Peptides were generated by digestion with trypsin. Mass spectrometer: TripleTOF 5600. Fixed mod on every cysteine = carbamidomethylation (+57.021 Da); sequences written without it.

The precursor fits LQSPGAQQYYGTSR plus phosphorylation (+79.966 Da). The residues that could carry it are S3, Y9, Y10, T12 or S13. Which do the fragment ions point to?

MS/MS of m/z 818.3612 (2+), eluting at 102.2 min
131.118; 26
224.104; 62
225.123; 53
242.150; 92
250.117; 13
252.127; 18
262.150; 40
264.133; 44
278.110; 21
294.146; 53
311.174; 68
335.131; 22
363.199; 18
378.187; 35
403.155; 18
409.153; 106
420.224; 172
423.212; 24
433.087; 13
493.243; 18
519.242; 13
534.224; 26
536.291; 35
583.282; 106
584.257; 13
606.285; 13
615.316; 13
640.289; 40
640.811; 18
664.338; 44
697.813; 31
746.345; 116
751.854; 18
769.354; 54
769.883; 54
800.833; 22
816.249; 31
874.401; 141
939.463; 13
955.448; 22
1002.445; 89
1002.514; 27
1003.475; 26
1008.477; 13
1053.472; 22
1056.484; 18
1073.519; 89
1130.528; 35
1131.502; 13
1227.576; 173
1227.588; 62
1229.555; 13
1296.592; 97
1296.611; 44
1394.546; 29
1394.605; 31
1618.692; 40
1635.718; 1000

The modification resides on S3; written in full, LQS(ph)PGAQQYYGTSR. Localization to S3 is in line with y6 at 746.345, y7 at 874.401 and y11 at 1227.576; localization to Y9 is not. ion(s): y6 at 746.345, y7 at 874.401 and y11 at 1227.576 | fits: S3 | does not fit: Y10. The observation of y4 at 420.224, y7 at 874.401 and y11 at 1227.576 is consistent with S3 and inconsistent with T12.

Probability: 99%
Explained peaks: 225.123 b2-NH3, 242.150 b2, 262.150 y2, 311.174 b3-H3PO4, 363.199 y3, 409.153 b3, 420.224 y4, 536.291 b6-H3PO4, 583.282 y5, 664.338 b7-H3PO4, 746.345 y6, 874.401 y7, 955.448 b9-H3PO4, 1002.445 y8, 1056.484 y9-NH3, 1073.519 y9, 1130.528 y10, 1227.576 y11, 1296.592 y12-H3PO4, 1635.718 prec